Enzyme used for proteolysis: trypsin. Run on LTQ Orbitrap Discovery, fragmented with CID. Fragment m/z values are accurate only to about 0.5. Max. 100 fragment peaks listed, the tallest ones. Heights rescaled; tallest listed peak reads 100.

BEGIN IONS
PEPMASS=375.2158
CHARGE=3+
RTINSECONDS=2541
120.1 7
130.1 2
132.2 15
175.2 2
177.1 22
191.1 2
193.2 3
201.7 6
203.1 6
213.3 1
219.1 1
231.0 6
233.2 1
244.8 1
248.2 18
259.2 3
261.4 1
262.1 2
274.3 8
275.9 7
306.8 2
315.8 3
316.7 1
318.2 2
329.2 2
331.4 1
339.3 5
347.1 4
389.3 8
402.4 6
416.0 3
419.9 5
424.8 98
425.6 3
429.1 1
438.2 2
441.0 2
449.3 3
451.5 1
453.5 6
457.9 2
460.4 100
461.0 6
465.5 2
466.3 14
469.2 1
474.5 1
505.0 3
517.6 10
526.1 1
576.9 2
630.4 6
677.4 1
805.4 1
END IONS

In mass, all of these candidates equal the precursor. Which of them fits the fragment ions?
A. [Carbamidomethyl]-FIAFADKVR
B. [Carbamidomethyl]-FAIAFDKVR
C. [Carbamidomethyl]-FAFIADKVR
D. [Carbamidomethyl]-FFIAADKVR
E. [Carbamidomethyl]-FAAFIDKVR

Answer: E

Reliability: high
Marked peaks:
120.1  Imm-F
177.1  a1
201.7  y3++
274.3  y2
315.8  y5++
329.2  b3-H2O
347.1  b3
389.3  y6++
402.4  y3
424.8  y7++
460.4  y8++
466.3  b8-H2O++ or a4
517.6  y4
630.4  y5